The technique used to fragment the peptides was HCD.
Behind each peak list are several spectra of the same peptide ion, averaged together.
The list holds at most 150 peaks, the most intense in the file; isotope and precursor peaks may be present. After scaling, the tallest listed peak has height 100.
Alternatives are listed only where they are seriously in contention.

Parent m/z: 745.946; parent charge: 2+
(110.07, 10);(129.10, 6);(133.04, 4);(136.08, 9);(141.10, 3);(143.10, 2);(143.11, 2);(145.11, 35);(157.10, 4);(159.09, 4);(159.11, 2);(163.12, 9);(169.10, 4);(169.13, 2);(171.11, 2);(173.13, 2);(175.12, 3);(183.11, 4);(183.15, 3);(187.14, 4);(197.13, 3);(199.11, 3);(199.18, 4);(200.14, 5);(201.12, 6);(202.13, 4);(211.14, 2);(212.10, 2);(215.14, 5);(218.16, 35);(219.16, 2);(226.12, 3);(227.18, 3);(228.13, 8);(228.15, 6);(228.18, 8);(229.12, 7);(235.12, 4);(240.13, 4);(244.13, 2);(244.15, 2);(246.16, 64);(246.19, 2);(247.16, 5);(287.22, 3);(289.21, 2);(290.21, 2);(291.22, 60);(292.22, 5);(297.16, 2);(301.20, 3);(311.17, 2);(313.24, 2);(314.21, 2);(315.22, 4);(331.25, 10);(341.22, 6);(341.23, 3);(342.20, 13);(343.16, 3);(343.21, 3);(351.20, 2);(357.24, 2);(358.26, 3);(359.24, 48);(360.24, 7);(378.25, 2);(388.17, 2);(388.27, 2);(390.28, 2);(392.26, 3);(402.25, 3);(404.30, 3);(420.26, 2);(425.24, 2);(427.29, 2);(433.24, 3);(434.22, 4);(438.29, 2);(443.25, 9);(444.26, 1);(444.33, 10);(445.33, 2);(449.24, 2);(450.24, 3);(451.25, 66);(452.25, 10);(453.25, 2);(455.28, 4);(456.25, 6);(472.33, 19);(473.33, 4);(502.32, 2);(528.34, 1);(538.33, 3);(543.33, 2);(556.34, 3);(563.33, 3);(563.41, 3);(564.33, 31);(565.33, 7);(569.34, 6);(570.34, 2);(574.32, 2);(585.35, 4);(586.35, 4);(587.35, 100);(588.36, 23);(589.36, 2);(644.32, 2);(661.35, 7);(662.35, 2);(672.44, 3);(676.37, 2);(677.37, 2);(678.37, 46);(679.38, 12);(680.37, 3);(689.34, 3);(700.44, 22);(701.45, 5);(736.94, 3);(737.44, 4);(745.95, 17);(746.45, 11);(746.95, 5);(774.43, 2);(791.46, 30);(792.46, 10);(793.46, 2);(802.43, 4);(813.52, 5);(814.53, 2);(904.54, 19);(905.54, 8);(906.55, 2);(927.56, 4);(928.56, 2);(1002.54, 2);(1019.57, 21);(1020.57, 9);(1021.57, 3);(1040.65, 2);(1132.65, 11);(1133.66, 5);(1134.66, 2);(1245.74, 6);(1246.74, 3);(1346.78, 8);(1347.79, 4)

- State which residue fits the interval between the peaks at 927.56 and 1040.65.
  With a residue mass of 113.08, leucine or isoleucine (L/I) matches the gap of 113.09.

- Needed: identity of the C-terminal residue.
  It is lysine (K).

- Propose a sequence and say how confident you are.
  {"[iTRAQ4plex]-TIIDIINLC[Carbamidomethyl]K[iTRAQ4plex]": "99%"}

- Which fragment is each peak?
  133.04: imm C(cam)
145.11: cleaved tag
199.18: internal II-CO
200.14: internal IN-CO
201.12: internal ID-CO
218.16: a_1
219.16: a_1 isotope
227.18: internal II
228.13: internal IN
229.12: internal ID
246.16: b_1
247.16: b_1 isotope
291.22: y_1
292.22: y_1 isotope
331.25: a_2
341.22: internal IIN
341.23: b_2-H2O
342.20: internal IID
343.21: internal IID isotope
359.24: b_2
360.24: b_2 isotope
388.17: internal NLC[Carbamidomethyl]
433.24: y_2-H2O
434.22: y_2-NH3
444.33: a_3
445.33: a_3 isotope
451.25: y_2
452.25: y_2 isotope
453.25: y_2 2nd isotope
455.28: internal IIDI
456.25: internal DIIN
472.33: b_3
473.33: b_3 isotope
564.33: y_3
565.33: y_3 isotope
587.35: b_4
588.36: b_4 isotope
589.36: b_4 2nd isotope
661.35: y_4-NH3
662.35: y_4-NH3 isotope
672.44: a_5
678.37: y_4
679.38: y_4 isotope
680.37: y_4 2nd isotope
700.44: b_5
701.45: b_5 isotope
736.94: precursor-H2O 2+
737.44: precursor-NH3 2+
745.95: precursor 2+
746.45: precursor 2+ isotope
746.95: precursor 2+ 2nd isotope
774.43: y_5-NH3
791.46: y_5
792.46: y_5 isotope
793.46: y_5 2nd isotope
813.52: b_6
814.53: b_6 isotope
904.54: y_6
905.54: y_6 isotope
906.55: y_6 2nd isotope
927.56: b_7
928.56: b_7 isotope
1002.54: y_7-NH3
1019.57: y_7
1020.57: y_7 isotope
1021.57: y_7 2nd isotope
1040.65: b_8
1132.65: y_8
1133.66: y_8 isotope
1134.66: y_8 2nd isotope
1245.74: y_9
1246.74: y_9 isotope

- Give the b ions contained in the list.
  b1, b2, b3, b4, b5, b6, b7 and b8.

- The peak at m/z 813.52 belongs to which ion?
  You are looking at b_6 at m/z 813.52, which corresponds to the first 6 residues (TIIDII), charge 1+.

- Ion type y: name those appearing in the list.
  y1, y2, y3, y4, y5, y6, y7, y8 and y9.